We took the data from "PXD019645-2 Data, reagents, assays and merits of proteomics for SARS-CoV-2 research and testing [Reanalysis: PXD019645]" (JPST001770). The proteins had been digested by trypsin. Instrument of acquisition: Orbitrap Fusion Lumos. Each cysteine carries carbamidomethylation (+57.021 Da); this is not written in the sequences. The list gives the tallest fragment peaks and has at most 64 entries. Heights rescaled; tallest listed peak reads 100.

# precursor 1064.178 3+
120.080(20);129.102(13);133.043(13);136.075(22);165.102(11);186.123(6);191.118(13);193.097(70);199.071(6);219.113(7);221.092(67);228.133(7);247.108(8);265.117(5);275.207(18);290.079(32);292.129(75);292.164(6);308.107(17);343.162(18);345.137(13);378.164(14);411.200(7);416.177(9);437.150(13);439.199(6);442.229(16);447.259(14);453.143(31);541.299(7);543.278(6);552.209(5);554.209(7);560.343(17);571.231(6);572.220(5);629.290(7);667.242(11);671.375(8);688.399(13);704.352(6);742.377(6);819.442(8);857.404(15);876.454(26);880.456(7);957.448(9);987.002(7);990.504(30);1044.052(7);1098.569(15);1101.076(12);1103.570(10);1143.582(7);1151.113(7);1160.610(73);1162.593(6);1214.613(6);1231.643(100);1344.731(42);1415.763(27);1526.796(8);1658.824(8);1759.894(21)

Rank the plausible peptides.
GYAFCEYVDINVTDQAIAGLNGMQLGDKK (0.99)

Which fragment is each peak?
- y2, 275.207
- y4, 447.259
- y5, 560.343
- y6, 688.399
- y7, 819.442
- y8, 876.454
- y9, 990.504
- y10, 1103.570
- y11, 1160.610
- y12, 1231.643
- y13, 1344.731
- y14, 1415.763
- y16, 1658.824
- y17, 1759.894
- y17(2+), 880.456
- y19(2+), 987.002
- y21(2+), 1101.076
- b2, 221.092
- b3, 292.129
- b4, 439.199
- y1-H2O, 129.102
- y6-NH3, 671.375
- y11-NH3, 1143.582
- y12-NH3, 1214.613
- y15-NH3, 1526.796
- a2, 193.097
- a4, 411.200
- int AF-CO, 191.118
- int AF, 219.113
- int IN, 228.133
- int CE, 290.079
- int FC, 308.107
- int DIN, 343.162
- int TDQ, 345.137
- int YVD, 378.164
- int TDQA, 416.177
- int FCE, 437.150
- int VDIN, 442.229
- int CEY, 453.143
- int CEYV, 552.209
- imm(F), 120.080
- imm(C(cam)), 133.043
- imm(Y), 136.075

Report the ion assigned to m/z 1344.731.
m/z 1344.731: y13, the last 13 residues (IAGLNGMQLGDKK), charge 1+.

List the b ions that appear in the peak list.
b2, b3 and b4.

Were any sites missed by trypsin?
The count is 1, after K28.